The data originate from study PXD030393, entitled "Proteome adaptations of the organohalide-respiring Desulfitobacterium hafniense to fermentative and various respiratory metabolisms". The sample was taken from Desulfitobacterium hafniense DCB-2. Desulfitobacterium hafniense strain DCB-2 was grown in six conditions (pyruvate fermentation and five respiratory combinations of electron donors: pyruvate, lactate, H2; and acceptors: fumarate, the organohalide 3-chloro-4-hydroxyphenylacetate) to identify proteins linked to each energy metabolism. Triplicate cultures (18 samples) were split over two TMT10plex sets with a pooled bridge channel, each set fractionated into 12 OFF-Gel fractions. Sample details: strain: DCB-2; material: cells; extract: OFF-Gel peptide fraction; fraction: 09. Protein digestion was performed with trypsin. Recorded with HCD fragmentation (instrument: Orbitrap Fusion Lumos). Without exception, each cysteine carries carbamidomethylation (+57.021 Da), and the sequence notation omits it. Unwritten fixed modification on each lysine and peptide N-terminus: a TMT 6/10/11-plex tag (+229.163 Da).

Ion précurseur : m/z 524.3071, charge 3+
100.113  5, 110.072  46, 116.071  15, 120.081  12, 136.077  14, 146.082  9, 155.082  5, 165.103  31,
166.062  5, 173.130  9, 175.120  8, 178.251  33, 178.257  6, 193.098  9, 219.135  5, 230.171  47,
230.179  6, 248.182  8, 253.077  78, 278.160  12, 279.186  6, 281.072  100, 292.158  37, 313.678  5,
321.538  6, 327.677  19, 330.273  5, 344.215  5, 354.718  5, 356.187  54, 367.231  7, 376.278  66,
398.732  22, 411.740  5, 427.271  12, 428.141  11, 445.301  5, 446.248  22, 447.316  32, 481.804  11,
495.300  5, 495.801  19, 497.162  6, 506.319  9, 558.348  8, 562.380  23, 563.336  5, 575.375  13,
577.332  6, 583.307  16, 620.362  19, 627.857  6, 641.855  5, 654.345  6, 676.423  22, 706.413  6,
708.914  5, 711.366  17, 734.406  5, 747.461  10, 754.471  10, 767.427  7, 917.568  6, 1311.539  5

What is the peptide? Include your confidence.
TDHAGIATQAK
Confidence: secure
Also possible: -

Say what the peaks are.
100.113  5 unknown, 110.072  46 imm(H), 116.071  15 unknown, 120.081  12 unknown, 136.077  14 unknown, 146.082  9 unknown, 155.082  5 unknown, 165.103  31 unknown,
166.062  5 unknown, 173.130  9 unknown, 175.120  8 unknown, 178.251  33 unknown, 178.257  6 unknown, 193.098  9 unknown, 219.135  5 unknown, 230.171  47 intact tag,
230.179  6 unknown, 248.182  8 unknown, 253.077  78 unknown, 278.160  12 unknown, 279.186  6 unknown, 281.072  100 unknown, 292.158  37 b3++, 313.678  5 unknown,
321.538  6 unknown, 327.677  19 b4++, 330.273  5 unknown, 344.215  5 unknown, 354.718  5 unknown, 356.187  54 b5++, 367.231  7 unknown, 376.278  66 y1+,
398.732  22 unknown, 411.740  5 unknown, 427.271  12 unknown, 428.141  11 unknown, 445.301  5 unknown, 446.248  22 b2+, 447.316  32 y2+, 481.804  11 unknown,
495.300  5 unknown, 495.801  19 unknown, 497.162  6 unknown, 506.319  9 unknown, 558.348  8 y3-NH3+, 562.380  23 unknown, 563.336  5 y9++, 575.375  13 y3+,
577.332  6 unknown, 583.307  16 b3+, 620.362  19 unknown, 627.857  6 unknown, 641.855  5 unknown, 654.345  6 b4+, 676.423  22 y4+, 706.413  6 unknown,
708.914  5 unknown, 711.366  17 b5+, 734.406  5 unknown, 747.461  10 y5+, 754.471  10 unknown, 767.427  7 unknown, 917.568  6 y7+, 1311.539  5 unknown